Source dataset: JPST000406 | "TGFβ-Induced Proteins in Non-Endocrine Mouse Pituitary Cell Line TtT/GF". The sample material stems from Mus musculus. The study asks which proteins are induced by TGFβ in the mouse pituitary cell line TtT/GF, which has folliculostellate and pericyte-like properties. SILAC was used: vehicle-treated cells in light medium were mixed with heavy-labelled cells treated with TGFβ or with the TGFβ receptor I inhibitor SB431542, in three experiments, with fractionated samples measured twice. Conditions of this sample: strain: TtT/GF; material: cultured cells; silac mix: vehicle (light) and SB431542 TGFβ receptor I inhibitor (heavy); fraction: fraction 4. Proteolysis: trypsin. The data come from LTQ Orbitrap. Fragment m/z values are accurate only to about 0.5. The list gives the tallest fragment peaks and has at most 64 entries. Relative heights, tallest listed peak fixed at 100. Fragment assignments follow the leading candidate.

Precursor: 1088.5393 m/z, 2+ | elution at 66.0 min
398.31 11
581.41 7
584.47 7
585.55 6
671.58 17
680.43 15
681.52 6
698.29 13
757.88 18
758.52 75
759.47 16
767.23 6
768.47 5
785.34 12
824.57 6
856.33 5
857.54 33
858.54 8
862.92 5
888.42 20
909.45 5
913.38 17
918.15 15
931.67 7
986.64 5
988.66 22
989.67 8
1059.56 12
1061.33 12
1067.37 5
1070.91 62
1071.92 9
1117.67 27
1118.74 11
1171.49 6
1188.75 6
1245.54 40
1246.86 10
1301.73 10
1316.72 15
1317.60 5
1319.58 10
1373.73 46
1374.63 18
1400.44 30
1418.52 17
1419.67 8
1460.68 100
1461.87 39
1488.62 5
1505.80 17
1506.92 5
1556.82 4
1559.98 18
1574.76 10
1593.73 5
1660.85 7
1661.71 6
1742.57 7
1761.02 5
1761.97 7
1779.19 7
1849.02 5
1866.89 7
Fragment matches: {"y4": 398.31, "y6 +SV": 584.47, "y7 +S": 671.58, "y8 +S": 758.52, "y9 +V": 857.54, "y10 +M": 988.66, "y11 +E": 1117.67, "y12 +Q": 1245.54, "y13 +A": 1316.72, "y14 +G": 1373.73, "y15 +S": 1460.68, "y16 +V": 1559.98, "y17 +T": 1660.85, "y19++ +SS": 918.15, "b10": 931.67, "b11 +Q": 1059.56, "b12 +E": 1188.75, "b13 +M": 1319.58, "b14 +V": 1418.52, "b15 +S": 1505.80, "b7-H2O": 698.29, "b8-H2O": 785.34, "b10-H2O": 913.38, "b12-NH3": 1171.49, "b13-H2O": 1301.73, "b15-NH3": 1488.62, "b16-H2O": 1574.76, "b18-H2O": 1761.02, "b18-NH3": 1761.97, "b19-NH3": 1849.02, "y8 isotope": 759.47, "y9 isotope": 858.54, "y10 isotope": 989.67, "y11 isotope": 1118.74, "y13 isotope": 1317.60, "y14 isotope": 1374.63, "b14 isotope": 1419.67, "y15 isotope": 1461.87, "b15 isotope": 1506.92}
Sequence: ELVSSTVSGAQEMVSSSVSSAK(+6) [very strong, 99%]
Modified residues: a heavy SILAC label on K22
Molecular formula: C82[13C]6H152N24O37S
Calculated mass: 2175.0672 Da
Backbone bonds with an ion: 14 of 21
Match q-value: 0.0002
Stretches of unproven order: E1-V3, S17-V18, S19-K22